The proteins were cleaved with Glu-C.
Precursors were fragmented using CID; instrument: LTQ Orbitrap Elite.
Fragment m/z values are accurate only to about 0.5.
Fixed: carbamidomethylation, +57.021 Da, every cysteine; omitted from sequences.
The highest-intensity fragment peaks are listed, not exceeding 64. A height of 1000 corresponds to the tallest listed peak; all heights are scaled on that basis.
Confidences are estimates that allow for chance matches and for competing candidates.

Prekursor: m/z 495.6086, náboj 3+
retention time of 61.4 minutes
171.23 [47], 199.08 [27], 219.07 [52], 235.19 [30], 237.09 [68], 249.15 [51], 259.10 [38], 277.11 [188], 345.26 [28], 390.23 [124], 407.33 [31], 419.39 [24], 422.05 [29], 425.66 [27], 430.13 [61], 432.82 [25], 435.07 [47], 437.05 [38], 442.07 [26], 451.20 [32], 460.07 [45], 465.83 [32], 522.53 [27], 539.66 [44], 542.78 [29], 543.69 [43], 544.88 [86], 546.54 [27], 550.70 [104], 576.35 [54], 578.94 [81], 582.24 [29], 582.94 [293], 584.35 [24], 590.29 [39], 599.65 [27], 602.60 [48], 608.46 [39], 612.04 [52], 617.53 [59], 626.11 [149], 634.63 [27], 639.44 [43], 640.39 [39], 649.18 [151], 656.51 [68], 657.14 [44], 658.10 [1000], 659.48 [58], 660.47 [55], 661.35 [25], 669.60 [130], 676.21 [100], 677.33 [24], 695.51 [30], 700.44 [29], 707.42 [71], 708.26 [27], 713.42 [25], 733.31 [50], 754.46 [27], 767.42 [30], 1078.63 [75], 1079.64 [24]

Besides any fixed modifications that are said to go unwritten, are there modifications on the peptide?
No.

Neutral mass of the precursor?
Evaluating 3 × (m/z − 1.00728) gives 1483.804 Da.

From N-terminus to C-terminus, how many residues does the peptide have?
A total of 13 residues.

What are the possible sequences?
AVVHPITQKLYSE (firm, 99%)

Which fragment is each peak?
{"b2": 171.23, "y2": 235.19, "b4-17": 390.23, "b4": 407.33, "y10^2": 608.46, "b11^2": 626.11, "y5": 639.44, "y11-18^2 or y11-17^2": 649.18, "y11^2": 658.10, "b12^2": 669.60, "y12^2": 707.42, "y6": 767.42, "y9": 1078.63, "y9 M+1": 1079.64}

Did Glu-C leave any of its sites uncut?
No.

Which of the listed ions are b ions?
b2, b4, b11 and b12.

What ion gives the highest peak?
m/z 658.10 is identified as y11^2, representing the last 11 residues (VHPITQKLYSE), charge 2+.